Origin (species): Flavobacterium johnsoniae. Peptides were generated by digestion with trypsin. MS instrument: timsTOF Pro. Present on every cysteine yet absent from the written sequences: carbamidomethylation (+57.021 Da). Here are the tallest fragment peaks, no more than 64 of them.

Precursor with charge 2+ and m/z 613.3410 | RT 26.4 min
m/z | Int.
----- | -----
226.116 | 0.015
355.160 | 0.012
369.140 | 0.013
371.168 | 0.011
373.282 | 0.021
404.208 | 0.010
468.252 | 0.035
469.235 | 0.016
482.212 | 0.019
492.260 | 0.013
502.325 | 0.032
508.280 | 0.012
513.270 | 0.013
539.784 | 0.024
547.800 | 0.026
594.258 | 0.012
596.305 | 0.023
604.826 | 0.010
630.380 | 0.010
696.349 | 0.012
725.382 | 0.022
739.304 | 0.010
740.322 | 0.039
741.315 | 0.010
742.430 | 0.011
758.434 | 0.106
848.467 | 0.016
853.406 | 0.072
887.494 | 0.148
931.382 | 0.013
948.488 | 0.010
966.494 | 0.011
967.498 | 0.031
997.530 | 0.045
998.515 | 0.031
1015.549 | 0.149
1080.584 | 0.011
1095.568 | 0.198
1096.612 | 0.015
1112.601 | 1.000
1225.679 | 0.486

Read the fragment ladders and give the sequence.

Precursor (2+) at m/z 613.3410: neutral mass 1224.667 Da.

y ions in order from the C-terminus, measured from water plus a proton (19.018):
y 373.282: +354.264 = residues not identified by this step
y 502.325: +129.043 = E
y 630.380: +128.055 = Q
y 758.434: +128.054 = Q
y 887.494: +129.060 = E
y 1015.549: +128.055 = Q
y 1112.601: +97.052 = P
From the last y ion to the intact peptide (MH+): 113.07 = L/I

b series, reading in from the N-terminus, initial value a proton (1.007):
b 468.252: +467.245 = residues not identified by this step
b 596.305: +128.053 = Q
b 853.406: +257.101 = possibly A + W, or C(+57.02) + P, or E + Q (order not shown)
b 966.494: +113.088 = L/I
Final b -> MH+ less water: 241.17 = possibly K + L/I (order not shown)

Putting the steps together: LPQEQQEL[241.17 Da]. This is not a full sequence. Read L as L or I.

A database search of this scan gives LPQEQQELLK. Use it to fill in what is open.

LK accounts for the 241.17 gap (calc. 241.179).
Calculated mass 1224.671 Da; observed 1224.667 Da.

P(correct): 99%
Assignments:
- y3, 373.282
- y4, 502.325
- y5, 630.380
- y6, 758.434
- y7, 887.494
- y8, 1015.549
- y8^2, 508.280
- y9, 1112.601
- b4, 468.252
- b5, 596.305
- b7, 853.406
- b8, 966.494
- y8-18, 997.530
- y8-17, 998.515
- y9-17, 1095.568
- y9-18^2, 547.800
- b8-18, 948.488
- p-17^2, 604.826
- p, 1225.679
- int PQE, 355.160
- int PQEQQE, 740.322